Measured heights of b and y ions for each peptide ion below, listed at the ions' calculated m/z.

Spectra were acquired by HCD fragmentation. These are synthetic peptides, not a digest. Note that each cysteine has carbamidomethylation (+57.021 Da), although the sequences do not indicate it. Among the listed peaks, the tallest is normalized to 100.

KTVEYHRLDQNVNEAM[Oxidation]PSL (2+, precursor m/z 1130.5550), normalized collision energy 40
> 110.07 [10] "imm. H"
> 132.10 [4] "y1+"
> 219.13 [45] "y2+"
> 230.15 [7] "b2+"
> 316.19 [100] "y3+"
> 329.22 [5] "b3+"
> 458.26 [6] "b4+"
> 463.22 [10] "y4+"
> 571.80 [10] "b9++"
> 621.32 [8] "b5+"
> 635.83 [11] "b10++"
> 692.85 [40] "b11++"
> 742.39 [15] "b12++"
> 758.38 [14] "b6+"
> 799.41 [20] "b13++"
> 863.93 [10] "b14++"
> 899.45 [10] "b15++"
> 914.48 [15] "b7+"
> 1027.57 [5] "b8+"
> 1142.60 [35] "b9+"
> 1270.65 [5] "b10+"
> 1384.70 [5] "b11+"

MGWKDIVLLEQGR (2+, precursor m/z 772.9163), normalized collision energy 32
> 175.12 [7] "y1+"
> 189.07 [3] "b2+"
> 360.20 [16] "y3+"
> 375.15 [16] "b3+"
> 489.24 [18] "y4+"
> 503.24 [3] "b4+"
> 585.85 [21] "y10++"
> 602.33 [26] "y5+"
> 618.27 [24] "b5+"
> 678.89 [10] "y11++"
> 707.40 [12] "y12++"
> 715.41 [50] "y6+"
> 731.35 [14] "b6+"
> 814.48 [58] "y7+"
> 830.42 [9] "b7+"
> 927.56 [46] "y8+"
> 943.51 [2] "b8+"
> 1042.59 [100] "y9+"
> 1170.68 [22] "y10+"

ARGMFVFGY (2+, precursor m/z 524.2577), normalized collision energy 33
> 182.08 [88] "y1+"
> 228.15 [4] "b2+"
> 239.10 [78] "y2+"
> 282.14 [1] "b5++"
> 285.17 [1] "b3+"
> 331.68 [1] "b6++"
> 386.17 [13] "y3+"
> 405.21 [1] "b7++"
> 416.21 [4] "b4+"
> 485.24 [1] "y4+"
> 563.28 [38] "b5+"
> 662.34 [100] "b6+"
> 809.41 [54] "b7+"
> 866.43 [41] "b8+"

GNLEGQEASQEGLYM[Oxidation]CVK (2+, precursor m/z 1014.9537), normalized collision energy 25
> 147.11 [12] "y1+"
> 172.07 [16] "b2+"
> 246.18 [6] "y2+"
> 285.16 [25] "b3+"
> 406.21 [24] "y3+"
> 414.20 [20] "b4+"
> 471.22 [3] "b5+"
> 553.25 [36] "y4+"
> 599.28 [13] "b6+"
> 716.31 [52] "y5+"
> 728.32 [19] "b7+"
> 779.85 [5] "y13++"
> 799.36 [20] "b8+"
> 808.36 [18] "y14++"
> 829.39 [9] "y6+"
> 872.88 [16] "y15++"
> 886.42 [71] "y7+"
> 929.42 [23] "y16++"
> 1014.45 [38] "b10+"
> 1015.46 [100] "y8+"
> 1143.49 [44] "b11+"
> 1143.52 [44] "y9+"
> 1200.51 [4] "b12+"
> 1230.55 [83] "y10+"
> 1301.59 [72] "y11+"
> 1313.60 [11] "b13+"
> 1430.63 [57] "y12+"
> 1476.66 [7] "b14+"
> 1558.69 [9] "y13+"
> 1615.71 [50] "y14+"
> 1623.70 [4] "b15+"
> 1744.75 [7] "y15+"
> 1882.79 [2] "b17+"

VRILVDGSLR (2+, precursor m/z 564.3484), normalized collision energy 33
> 175.12 [93] "y1+"
> 256.18 [15] "b2+"
> 288.20 [5] "y2+"
> 375.24 [2] "y3+"
> 432.26 [100] "y4+"
> 514.81 [5] "y9++"
> 547.28 [19] "y5+"
> 581.41 [7] "b5+"
> 646.35 [19] "y6+"
> 696.44 [81] "b6+"
> 753.46 [6] "b7+"
> 759.44 [26] "y7+"
> 840.49 [17] "b8+"
> 872.52 [37] "y8+"
> 953.58 [25] "b9+"

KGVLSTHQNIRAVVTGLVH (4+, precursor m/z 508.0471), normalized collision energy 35
> 156.08 [100] "y1+"
> 186.12 [1] "b2+"
> 255.15 [12] "y2+"
> 285.19 [1] "b3+"
> 362.21 [2] "b7++"
> 368.23 [2] "y3+"
> 398.28 [3] "b4+"
> 425.25 [4] "y4+"
> 426.24 [1] "b8++"
> 435.92 [1] "b12+++"
> 468.94 [4] "b13+++"
> 481.94 [6] "y13+++"
> 515.63 [2] "y14+++"
> 526.30 [5] "y5+"
> 532.83 [2] "y10++"
> 544.64 [5] "y15+++"
> 554.65 [3] "b16+++"
> 582.33 [9] "y16+++"
> 586.36 [2] "b6+"
> 589.85 [7] "y11++"
> 615.35 [1] "y17+++"
> 625.37 [4] "y6+"
> 625.37 [4] "b18+++"
> 634.36 [15] "y18+++"
> 653.37 [2] "b12++"
> 653.88 [12] "y12++"
> 702.91 [4] "b13++"
> 722.41 [6] "y13++"
> 723.41 [3] "b7+"
> 752.44 [3] "b14++"
> 772.94 [3] "y14++"
> 795.47 [3] "y8+"
> 802.97 [2] "b15++"
> 816.45 [8] "y15++"
> 831.48 [19] "b16++"
> 872.99 [3] "y16++"
> 888.02 [10] "b17++"

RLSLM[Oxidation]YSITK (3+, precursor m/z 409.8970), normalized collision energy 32
> 147.11 [43] "y1+"
> 248.16 [42] "y2+"
> 270.19 [7] "b2+"
> 357.22 [40] "b3+"
> 361.24 [16] "y3+"
> 448.28 [20] "y4+"
> 470.31 [100] "b4+"
> 611.34 [34] "y5+"
> 617.34 [16] "b5+"

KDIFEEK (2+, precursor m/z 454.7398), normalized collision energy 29
> 147.11 [100] "y1+"
> 244.13 [15] "b2+"
> 276.16 [36] "y2+"
> 357.21 [13] "b3+"
> 405.20 [21] "y3+"
> 504.28 [6] "b4+"
> 552.27 [43] "y4+"
> 633.32 [12] "b5+"
> 665.35 [34] "y5+"
> 762.37 [6] "b6+"
> 780.38 [88] "y6+"

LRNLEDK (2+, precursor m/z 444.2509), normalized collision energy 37
> 147.11 [53] "y1+"
> 262.14 [37] "y2+"
> 384.24 [63] "b3+"
> 497.32 [39] "b4+"
> 626.36 [100] "b5+"

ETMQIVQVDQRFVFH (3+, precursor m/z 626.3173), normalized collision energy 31
> 156.08 [100] "y1+"
> 231.10 [20] "b2+"
> 303.15 [50] "y2+"
> 402.21 [4] "y3+"
> 417.22 [27] "y6++"
> 474.74 [9] "y7++"
> 490.20 [7] "b4+"
> 524.27 [18] "y8++"
> 549.28 [3] "y4+"
> 588.30 [50] "y9++"
> 603.28 [3] "b5+"
> 637.84 [100] "y10++"
> 694.38 [58] "y11++"
> 705.38 [4] "y5+"
> 758.41 [20] "y12++"
> 823.93 [13] "y13++"
> 833.44 [15] "y6+"
> 874.45 [4] "y14++"
> 948.47 [14] "y7+"
> 1047.54 [14] "y8+"
> 1175.60 [11] "y9+"
> 1274.66 [7] "y10+"
> 1387.75 [1] "y11+"

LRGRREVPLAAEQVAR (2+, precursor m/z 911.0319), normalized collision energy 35
> 175.12 [100] "y1+"
> 246.16 [15] "y2+"
> 270.19 [14] "b2+"
> 327.21 [14] "b3+"
> 345.22 [17] "y3+"
> 473.28 [93] "y4+"
> 483.32 [36] "b4+"
> 602.33 [6] "y5+"
> 639.42 [98] "b5+"
> 669.88 [11] "y12++"
> 673.36 [12] "y6+"
> 674.89 [32] "b12++"
> 738.92 [20] "b13++"
> 744.40 [13] "y7+"
> 747.93 [39] "y13++"
> 776.44 [75] "y14++"
> 788.46 [18] "b14++"
> 823.98 [87] "b15++"
> 854.49 [11] "y15++"
> 867.53 [11] "b7+"
> 954.54 [60] "y9+"
> 1053.61 [64] "y10+"
> 1182.65 [76] "y11+"
> 1338.75 [29] "y12+"
> 1348.78 [15] "b12+"
> 1646.94 [11] "b15+"

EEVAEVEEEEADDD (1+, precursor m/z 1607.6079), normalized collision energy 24
> 558.24 [20] "b5+"
> 657.31 [48] "b6+"
> 786.35 [43] "b7+"
> 822.26 [23] "y7+"
> 915.39 [58] "b8+"
> 951.31 [54] "y8+"
> 1044.44 [94] "b9+"
> 1050.37 [17] "y9+"
> 1173.48 [100] "b10+"
> 1179.42 [23] "y10+"
> 1244.52 [83] "b11+"
> 1250.45 [18] "y11+"
> 1359.54 [55] "b12+"
> 1474.57 [44] "b13+"